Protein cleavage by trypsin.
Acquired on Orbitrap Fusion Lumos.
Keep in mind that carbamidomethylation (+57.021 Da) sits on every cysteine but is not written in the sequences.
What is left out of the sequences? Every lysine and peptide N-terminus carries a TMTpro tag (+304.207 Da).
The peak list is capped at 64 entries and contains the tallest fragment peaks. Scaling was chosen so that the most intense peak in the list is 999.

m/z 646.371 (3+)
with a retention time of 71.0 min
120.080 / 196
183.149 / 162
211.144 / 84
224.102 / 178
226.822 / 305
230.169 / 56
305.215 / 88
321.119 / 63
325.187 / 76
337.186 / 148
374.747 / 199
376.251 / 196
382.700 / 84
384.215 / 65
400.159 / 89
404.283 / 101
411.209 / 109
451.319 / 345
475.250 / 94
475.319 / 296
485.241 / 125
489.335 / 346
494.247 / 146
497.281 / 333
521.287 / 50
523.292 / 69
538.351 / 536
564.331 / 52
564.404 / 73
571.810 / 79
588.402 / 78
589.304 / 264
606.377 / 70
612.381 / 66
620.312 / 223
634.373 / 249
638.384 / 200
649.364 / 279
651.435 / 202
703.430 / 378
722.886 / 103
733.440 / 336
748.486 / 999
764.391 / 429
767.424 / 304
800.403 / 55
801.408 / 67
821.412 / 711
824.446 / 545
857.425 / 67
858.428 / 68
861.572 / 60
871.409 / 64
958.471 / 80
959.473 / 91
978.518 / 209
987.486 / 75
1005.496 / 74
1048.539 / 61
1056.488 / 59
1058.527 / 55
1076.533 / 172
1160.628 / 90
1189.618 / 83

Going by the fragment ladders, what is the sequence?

With m/z 646.371 and charge 3+, the precursor has a neutral mass of 1936.091 Da.

Beginning at water plus a proton (19.018), read the y ions from the C-terminus:
y1 451.319: +432.301 = K(+304.21)
y2 538.351: +87.032 = S
y3 651.435: +113.084 = L/I
y4 748.486: +97.051 = P
y5 861.572: +113.086 = L/I
MH+ - last y ion: 1075.53 = an unread stretch

b series (read from the N-terminus; start 1.007, a proton):
b1 376.251: +375.244 = A with the terminal +304.21
b2 489.335: +113.084 = L/I
b3 649.364: +160.029 = C(+57.02)
b4 764.391: +115.027 = D
b5 821.412: +57.021 = G
b7 1005.496: +184.084 = perhaps P + S (order unknown)
b8 1076.533: +71.037 = A
b9 1189.618: +113.085 = L/I

That gives ALCDG[184.084]ALPLSK; these steps do not settle the rest. Any L could be I.

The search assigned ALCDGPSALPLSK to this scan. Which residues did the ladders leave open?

184.084 Da is PS, whose residues add up to 184.085.
Calculated mass 1936.095 Da; observed 1936.091 Da.

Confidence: 99%
Peak identities: 183.149 (internal LP-CO), 211.144 (internal LP), 305.215 (whole tag), 374.747 (y4(2+)), 376.251 (b1), 451.319 (y1), 489.335 (b2), 521.287 (y12(3+)), 538.351 (y2), 649.364 (b3), 651.435 (y3), 748.486 (y4), 764.391 (b4), 821.412 (b5), 861.572 (y5), 987.486 (b7-H2O), 1005.496 (b7), 1048.539 (a8), 1058.527 (b8-H2O), 1076.533 (b8), 1189.618 (b9)